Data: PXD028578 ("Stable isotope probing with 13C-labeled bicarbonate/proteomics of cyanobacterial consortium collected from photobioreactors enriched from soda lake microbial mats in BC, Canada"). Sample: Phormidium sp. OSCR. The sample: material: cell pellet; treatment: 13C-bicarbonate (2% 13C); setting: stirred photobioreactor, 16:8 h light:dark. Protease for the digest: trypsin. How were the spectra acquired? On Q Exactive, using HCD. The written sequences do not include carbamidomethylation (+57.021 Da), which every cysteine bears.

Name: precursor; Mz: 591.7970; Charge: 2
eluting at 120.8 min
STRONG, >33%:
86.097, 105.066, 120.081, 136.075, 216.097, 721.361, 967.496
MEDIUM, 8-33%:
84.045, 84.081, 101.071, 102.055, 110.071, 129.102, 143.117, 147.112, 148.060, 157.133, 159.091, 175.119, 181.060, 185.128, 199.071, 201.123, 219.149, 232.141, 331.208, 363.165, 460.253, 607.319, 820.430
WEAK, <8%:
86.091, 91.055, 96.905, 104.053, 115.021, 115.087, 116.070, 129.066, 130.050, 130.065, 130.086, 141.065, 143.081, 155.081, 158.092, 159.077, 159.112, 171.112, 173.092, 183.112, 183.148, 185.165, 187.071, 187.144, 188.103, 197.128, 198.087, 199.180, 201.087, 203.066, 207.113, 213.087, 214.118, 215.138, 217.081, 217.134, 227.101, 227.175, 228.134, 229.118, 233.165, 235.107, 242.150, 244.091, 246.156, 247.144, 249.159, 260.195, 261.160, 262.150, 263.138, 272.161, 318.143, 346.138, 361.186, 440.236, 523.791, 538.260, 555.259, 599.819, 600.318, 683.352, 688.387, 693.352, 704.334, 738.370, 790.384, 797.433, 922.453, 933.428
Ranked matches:
1. SQFVNFEVGR	firm
Calculated mass: 1181.5829 Da
Precursor mass error: -2.9 ppm
Matched intensity: 39%
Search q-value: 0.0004
Observed mass: 1181.579 Da
Peak labels:
* 175.119 = y1+ +R
* 232.141 = y2+ +G
* 331.208 = y3+ +V
* 460.253 = y4+ +E
* 607.319 = y5+ +F
* 721.361 = y6+ +N
* 361.186 = y6++
* 820.430 = y7+ +V
* 967.496 = y8+ +F
* 216.097 = b2+ +SQ
* 363.165 = b3+ +F
* 158.092 = y1-NH3+
* 704.334 = y6-NH3+
* 198.087 = b2-H2O+
* 199.071 = b2-NH3+
* 346.138 = b3-NH3+
* 188.103 = a2+
* 84.045 = immonium E-H2O
* 101.071 = immonium Q
* 102.055 = immonium E
* 120.081 = immonium F